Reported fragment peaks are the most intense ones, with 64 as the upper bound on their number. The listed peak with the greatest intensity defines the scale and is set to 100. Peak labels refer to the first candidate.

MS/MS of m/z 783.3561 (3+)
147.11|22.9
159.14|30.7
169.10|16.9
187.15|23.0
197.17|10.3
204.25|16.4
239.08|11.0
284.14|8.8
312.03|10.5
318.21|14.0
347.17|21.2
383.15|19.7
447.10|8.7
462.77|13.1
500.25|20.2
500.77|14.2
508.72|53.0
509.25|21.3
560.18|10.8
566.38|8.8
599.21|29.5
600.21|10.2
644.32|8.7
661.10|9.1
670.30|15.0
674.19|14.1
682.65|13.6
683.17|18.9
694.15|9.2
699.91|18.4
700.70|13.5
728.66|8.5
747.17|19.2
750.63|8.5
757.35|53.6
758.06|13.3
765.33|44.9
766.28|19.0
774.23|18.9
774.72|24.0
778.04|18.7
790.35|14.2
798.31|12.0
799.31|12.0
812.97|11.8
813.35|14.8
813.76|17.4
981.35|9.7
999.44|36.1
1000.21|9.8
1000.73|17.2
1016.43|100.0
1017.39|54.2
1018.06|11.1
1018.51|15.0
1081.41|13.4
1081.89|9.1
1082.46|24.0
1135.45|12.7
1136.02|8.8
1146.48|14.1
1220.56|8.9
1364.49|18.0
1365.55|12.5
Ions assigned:
y1	147.11
a2	159.14
b2-H2O	169.10
b2	187.15
b3	284.14
y3	318.21
b4	383.15
y4	447.10
y9++	508.72
y5	560.18
y6-NH3	644.32
y13++	682.65
a8	757.35
y7	790.35
y9-NH3	999.44
y9	1016.43
y9 iso1	1017.39
y21++	1081.41
y10-NH3	1146.48
y11	1220.56
y13	1364.49
y13 iso1	1365.55
Peptide matches:
  SVPVDSAEAQSGGM(ox)PEETLENGK	99%
Theoretical neutral mass: 2347.0485 Da; Precursor error: -0.9 ppm; Intensity explained: 46%; Cleavages seen: 11 of 22; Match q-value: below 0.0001; Organism: Mus musculus; Order taken from the database: S1-V2, D5-Q10, S11-G12, G13-M14, P15-E16, E17-T18, N21-G22

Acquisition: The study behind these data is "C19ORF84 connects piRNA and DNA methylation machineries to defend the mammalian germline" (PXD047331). Organism: Mus musculus. Proteins were subjected to digestion with trypsin. These are HCD spectra acquired on Orbitrap Fusion Lumos. Expect fragment mass errors of up to 0.5 m/z.